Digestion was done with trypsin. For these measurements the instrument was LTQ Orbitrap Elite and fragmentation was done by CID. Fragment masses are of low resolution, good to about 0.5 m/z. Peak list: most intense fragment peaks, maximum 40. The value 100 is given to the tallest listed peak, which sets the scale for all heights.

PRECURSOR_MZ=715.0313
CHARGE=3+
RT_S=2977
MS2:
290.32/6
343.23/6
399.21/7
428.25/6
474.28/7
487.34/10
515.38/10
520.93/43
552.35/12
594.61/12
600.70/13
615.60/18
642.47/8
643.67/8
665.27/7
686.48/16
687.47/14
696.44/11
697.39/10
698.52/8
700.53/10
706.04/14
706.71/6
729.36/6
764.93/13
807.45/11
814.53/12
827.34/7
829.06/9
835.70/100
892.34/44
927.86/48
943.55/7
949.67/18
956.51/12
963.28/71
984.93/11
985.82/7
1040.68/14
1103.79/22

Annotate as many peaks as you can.
487.34,y4
615.60,y5 +Q
686.48,y6 +A
814.53,y7 +Q
943.55,y8 +E
1040.68,y9 +P
520.93,y9++
594.61,y10++ +F
700.53,y12++ +PD
835.70,y15++ +GRG
892.34,y16++ +L
927.86,y17++ +A
963.28,y18++ +A
642.47,y18+++
290.32,b3 +SMA
474.28,b5 +AL
956.51,b10
552.35,b11++ +F
600.70,b12++ +P
665.27,b13++ +E
764.93,b15++ +QA
829.06,b16++ +Q
949.67,b18++ +QL
984.93,b19++ +A
343.23,b4-H2O

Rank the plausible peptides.
1) SMAALGRGPDFPEQAQQLAR (confidence 99%)